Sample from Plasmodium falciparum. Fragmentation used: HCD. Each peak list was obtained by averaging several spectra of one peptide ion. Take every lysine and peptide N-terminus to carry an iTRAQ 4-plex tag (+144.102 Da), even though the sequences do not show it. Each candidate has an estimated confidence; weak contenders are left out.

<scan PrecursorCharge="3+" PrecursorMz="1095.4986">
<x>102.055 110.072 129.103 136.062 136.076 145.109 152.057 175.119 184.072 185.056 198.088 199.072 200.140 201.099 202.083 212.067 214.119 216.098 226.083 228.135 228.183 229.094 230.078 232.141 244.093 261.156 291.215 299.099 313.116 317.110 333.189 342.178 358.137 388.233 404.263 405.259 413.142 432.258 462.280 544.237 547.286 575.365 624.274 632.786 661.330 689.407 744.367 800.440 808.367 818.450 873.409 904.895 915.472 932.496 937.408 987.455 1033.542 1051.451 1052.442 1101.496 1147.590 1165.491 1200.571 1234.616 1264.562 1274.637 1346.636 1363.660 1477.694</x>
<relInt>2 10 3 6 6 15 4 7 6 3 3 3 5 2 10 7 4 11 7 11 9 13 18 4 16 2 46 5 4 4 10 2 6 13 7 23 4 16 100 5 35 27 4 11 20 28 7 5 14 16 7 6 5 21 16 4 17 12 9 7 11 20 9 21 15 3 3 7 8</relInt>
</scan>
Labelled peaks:
m/z 291.215: y1 +K
m/z 405.259: y2 +N
m/z 462.280: y3 +G
m/z 575.365: y4 +I
m/z 689.407: y5 +N
m/z 818.450: y6 +E
m/z 932.496: y7 +N
m/z 1033.542: y8 +T
m/z 1147.590: y9 +N
m/z 1234.616: y10 +S
m/z 1363.660: y11 +E
m/z 1477.694: y12 +N
m/z 232.141: b1 +S
m/z 333.189: b2 +T
m/z 432.258: b3 +V
m/z 547.286: b4 +D
m/z 661.330: b5 +N
m/z 808.367: b6 +M[Oxidation]
m/z 937.408: b7 +E
m/z 1051.451: b8 +N
m/z 1165.491: b9 +N
m/z 1264.562: b10 +V
m/z 388.233: y2-NH3
m/z 800.440: y6-H2O
m/z 915.472: y7-NH3
m/z 1346.636: y11-NH3
m/z 744.367: b6-CH4SO
m/z 873.409: b7-CH4SO
m/z 987.455: b8-CH4SO
m/z 1101.496: b9-CH4SO
m/z 1200.571: b10-CH4SO
m/z 404.263: a3
m/z 184.072: internal SN-H2O
m/z 198.088: internal NT-H2O
m/z 200.140: internal NL-CO
m/z 201.099: internal NN-CO
m/z 202.083: internal SN
m/z 214.119: internal NV
m/z 216.098: internal NT
m/z 226.083: internal EN-H2O
m/z 228.135: internal NL
m/z 229.094: internal NN
m/z 230.078: internal DN
m/z 244.093: internal EN
m/z 299.099: internal NDS-H2O
m/z 317.110: internal NDS
m/z 342.178: internal NLN
m/z 358.137: internal ENN
m/z 102.055: imm E
m/z 145.109: cleaved tag
m/z 1052.442: b8 13C
Ranked matches:
1. STVDNM[Oxidation]ENNVNDSNLNESNTNENIGNK, firm
Stretches of unproven order: N11-L15